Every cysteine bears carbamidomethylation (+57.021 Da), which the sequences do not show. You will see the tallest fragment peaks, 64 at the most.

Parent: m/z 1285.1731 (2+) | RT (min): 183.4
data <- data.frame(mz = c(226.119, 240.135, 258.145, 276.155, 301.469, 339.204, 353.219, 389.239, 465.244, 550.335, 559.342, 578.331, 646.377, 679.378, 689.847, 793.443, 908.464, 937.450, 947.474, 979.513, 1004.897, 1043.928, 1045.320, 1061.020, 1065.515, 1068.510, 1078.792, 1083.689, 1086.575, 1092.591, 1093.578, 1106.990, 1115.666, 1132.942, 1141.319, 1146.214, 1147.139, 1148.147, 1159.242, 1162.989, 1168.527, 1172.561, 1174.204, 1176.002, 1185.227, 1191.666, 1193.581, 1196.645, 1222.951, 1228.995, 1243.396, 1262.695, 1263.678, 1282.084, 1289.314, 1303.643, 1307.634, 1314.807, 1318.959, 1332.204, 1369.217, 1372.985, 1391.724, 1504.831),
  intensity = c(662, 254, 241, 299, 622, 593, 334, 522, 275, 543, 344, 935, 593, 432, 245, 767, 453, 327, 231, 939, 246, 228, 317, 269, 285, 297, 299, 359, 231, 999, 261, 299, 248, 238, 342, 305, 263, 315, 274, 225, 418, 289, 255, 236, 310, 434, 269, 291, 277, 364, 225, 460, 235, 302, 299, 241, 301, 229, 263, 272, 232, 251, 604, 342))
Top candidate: (pyro)-QKPQITEEQLEAVIADFSGLLEK
Certainty: very high
Calculated monoisotopic mass: 2568.3323 Da; Precursor error: -0.3 ppm; Backbone bonds with an ion: 17 of 22; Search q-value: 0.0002; Source protein: Alpha-fetoprotein (AFP, Q8MJ76); Position in protein: 560-582; Organism: Sus scrofa; Precursor neutral mass: 2568.332 Da; Order taken from the database: Q1-K2, P3-Q4, G19-L20, E22-K23
Peak labels:
226.119,internal PQ
240.135,b2
258.145,y2-H2O
276.155,y2
339.204,internal PQI
389.239,y3
465.244,b4
550.335,a5
559.342,y5
578.331,b5
646.377,y6
679.378,b6
689.847,b12 2+
793.443,y7
908.464,y8
937.450,b8
979.513,y9
1065.515,b9
1092.591,y10
1191.666,y11
1262.695,y12
1307.634,b11
1391.724,y13
1504.831,y14

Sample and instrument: Species sampled: Sus scrofa domesticus. Peptides were produced with trypsin as the protease. The measurements used Q Exactive HF as the mass spectrometer and HCD for fragmentation.